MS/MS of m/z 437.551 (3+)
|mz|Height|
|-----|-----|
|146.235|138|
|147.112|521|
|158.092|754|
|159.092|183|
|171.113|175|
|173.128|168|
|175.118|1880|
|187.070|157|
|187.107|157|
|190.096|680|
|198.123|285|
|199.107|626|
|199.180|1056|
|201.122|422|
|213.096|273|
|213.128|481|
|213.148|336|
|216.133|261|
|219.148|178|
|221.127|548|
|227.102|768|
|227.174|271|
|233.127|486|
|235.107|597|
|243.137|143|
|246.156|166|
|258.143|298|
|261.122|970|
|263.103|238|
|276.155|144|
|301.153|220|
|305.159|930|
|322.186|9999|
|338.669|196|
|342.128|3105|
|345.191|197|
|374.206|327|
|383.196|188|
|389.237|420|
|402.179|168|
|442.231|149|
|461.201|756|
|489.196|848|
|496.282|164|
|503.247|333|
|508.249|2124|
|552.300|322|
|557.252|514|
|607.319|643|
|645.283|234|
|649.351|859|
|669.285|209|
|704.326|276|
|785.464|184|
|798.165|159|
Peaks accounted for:
m/z 175.118: y1
m/z 322.186: y2
m/z 508.249: y4
m/z 607.319: y5
m/z 216.133: b2
m/z 442.231: b4
m/z 557.252: b5
m/z 704.326: b6
m/z 158.092: y1-17
m/z 305.159: y2-17
m/z 198.123: b2-18
m/z 199.107: b2-17
m/z 171.113: int VA
m/z 187.070: int AD
m/z 227.102: int PE
m/z 235.107: int DF-28
m/z 263.103: int DF
m/z 342.128: int PED
m/z 489.196: int PEDF
Putative peptide: SKPEDFVADFR
Chance of being right: 0.99
PTMs: none; Monoisotopic mass: 1309.6303 Da; Bond coverage: 7 of 10; Protein: Transcription intermediary factor 1-alpha (TRIM24, O15164); Protein positions: 960-970; Organism: Homo sapiens; Peptide ends: one end was not made by the enzyme; Stretches of unproven order: S1-K2, P3-E4, A8-D9

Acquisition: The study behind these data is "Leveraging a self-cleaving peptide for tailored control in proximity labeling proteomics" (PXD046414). Sample species: Homo sapiens. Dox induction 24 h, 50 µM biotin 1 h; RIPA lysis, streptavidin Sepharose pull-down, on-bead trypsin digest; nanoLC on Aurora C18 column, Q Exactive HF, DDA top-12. Experimental condition: material: cells; extract: streptavidin pull-down of biotinylated proteins. The digest was prepared with trypsin. The measurements were made on Q Exactive HF. Peaks come from MaxQuant's processed lists, in which most multiply charged fragments are given as 1+.